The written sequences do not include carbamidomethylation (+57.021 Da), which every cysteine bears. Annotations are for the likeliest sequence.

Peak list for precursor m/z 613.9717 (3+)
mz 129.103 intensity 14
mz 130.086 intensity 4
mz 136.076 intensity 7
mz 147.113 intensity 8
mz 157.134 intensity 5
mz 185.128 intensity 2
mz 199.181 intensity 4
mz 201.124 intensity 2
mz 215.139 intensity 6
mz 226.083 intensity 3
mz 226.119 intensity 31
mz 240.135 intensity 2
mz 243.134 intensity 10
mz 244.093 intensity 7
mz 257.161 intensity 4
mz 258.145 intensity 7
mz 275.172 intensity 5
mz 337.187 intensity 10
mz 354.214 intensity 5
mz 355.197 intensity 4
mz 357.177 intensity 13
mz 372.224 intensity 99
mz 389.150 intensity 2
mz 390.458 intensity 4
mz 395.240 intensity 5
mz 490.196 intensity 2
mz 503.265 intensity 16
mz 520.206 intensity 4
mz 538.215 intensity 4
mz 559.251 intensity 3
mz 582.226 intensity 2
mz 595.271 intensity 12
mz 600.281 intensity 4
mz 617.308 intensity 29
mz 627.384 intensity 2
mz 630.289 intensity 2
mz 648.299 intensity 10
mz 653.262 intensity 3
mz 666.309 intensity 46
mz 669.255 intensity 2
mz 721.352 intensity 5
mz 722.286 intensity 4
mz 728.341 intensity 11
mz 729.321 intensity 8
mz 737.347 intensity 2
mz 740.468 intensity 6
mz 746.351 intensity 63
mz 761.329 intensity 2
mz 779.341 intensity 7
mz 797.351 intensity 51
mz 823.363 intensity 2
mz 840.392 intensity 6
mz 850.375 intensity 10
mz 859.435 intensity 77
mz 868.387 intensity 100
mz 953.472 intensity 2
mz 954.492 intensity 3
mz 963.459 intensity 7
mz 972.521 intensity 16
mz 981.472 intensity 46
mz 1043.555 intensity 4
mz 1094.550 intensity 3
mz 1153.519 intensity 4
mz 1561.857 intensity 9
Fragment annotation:
y1	147.113
y2	275.172
y3	372.224
y4	503.265
y5	617.308
y6	746.351
y7	859.435
y8	972.521
y9	1043.555
b5	595.271
b6	666.309
b7	797.351
b8	868.387
b9	981.472
b10	1094.550
y1-H2O	129.103
y1-NH3	130.086
y2-H2O	257.161
y2-NH3	258.145
y3-H2O	354.214
y3-NH3	355.197
y5-NH3	600.281
y6-H2O	728.341
y6-NH3	729.321
b6-H2O	648.299
b7-H2O	779.341
b8-H2O	850.375
b9-H2O	963.459
a8	840.392
a9	953.472
int(AI-CO)	157.134
int(AI)	185.128
int(LE-CO)	215.139
int(EN-H2O)	226.083
int(PQ)	226.119
int(LE)	243.134
int(EN)	244.093
int(LEN)	357.177
int(DAMA)	389.150
immonium Y	136.076
Suggested sequence: KSYTDAMAILENMPQK
Match confidence: confident, 99%
Alternatives: n/a
Theoretical neutral mass: 1838.8907 Da
Explained intensity: 90%
Protein: Large ribosomal subunit protein uL22 (rplV, A0A0B7H2S4)
Residues: 31-46
Precursor neutral mass: 1838.893 Da
Order taken from the database: K1-D5

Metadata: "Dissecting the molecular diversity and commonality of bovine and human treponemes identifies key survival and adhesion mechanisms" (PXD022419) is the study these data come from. Sample conditions: organism: Treponema phagedenis; material: cell pellet. The digesting enzyme was trypsin. Which instrument? Q Exactive.